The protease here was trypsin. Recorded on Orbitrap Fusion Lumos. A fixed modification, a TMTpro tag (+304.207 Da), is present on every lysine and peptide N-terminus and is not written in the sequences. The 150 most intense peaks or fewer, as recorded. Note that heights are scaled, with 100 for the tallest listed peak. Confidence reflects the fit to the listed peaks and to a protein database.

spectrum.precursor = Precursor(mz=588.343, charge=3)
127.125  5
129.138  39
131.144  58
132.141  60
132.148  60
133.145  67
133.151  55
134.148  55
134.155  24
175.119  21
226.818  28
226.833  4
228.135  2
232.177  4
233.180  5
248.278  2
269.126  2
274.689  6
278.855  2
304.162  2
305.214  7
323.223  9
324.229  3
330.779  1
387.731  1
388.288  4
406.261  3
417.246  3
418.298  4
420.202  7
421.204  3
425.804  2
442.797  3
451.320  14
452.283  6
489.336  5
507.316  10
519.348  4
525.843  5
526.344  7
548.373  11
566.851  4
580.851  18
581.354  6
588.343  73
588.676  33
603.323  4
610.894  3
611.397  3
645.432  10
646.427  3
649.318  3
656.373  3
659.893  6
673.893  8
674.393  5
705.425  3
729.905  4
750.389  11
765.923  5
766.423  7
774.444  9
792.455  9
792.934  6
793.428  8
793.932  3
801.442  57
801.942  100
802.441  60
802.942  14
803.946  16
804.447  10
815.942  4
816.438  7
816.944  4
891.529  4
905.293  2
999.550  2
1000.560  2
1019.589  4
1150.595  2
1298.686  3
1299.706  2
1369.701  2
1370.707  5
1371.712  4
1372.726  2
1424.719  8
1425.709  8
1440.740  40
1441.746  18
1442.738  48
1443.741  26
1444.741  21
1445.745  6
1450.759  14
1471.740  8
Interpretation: FKEFWIER (confidence 0.90)
Elemental formula: C73[13C]14H129N15[15N]4O19
Explained intensity: 47%
Bond coverage: 7 of 7
Measured neutral mass: 1762.007 Da
Order taken from the database: none
Assignments:
175.119: y1 +R
304.162: y2 +E
417.246: y3 +I
603.323: y4 +W
750.389: y5 +F
656.373: y7²⁺ +KE
452.283: b1 +F
442.797: b2²⁺ +K
507.316: b3²⁺ +E
580.851: b4²⁺ +F
673.893: b5²⁺ +W
588.343: precursor³⁺
305.214: tag ion
127.125: reporter ion
129.138: reporter ion
131.144: reporter ion
132.141: reporter ion
132.148: reporter ion
133.145: reporter ion
133.151: reporter ion
134.148: reporter ion
134.155: reporter ion
581.354: b4²⁺ isotope
588.676: precursor³⁺ isotope
674.393: b5²⁺ isotope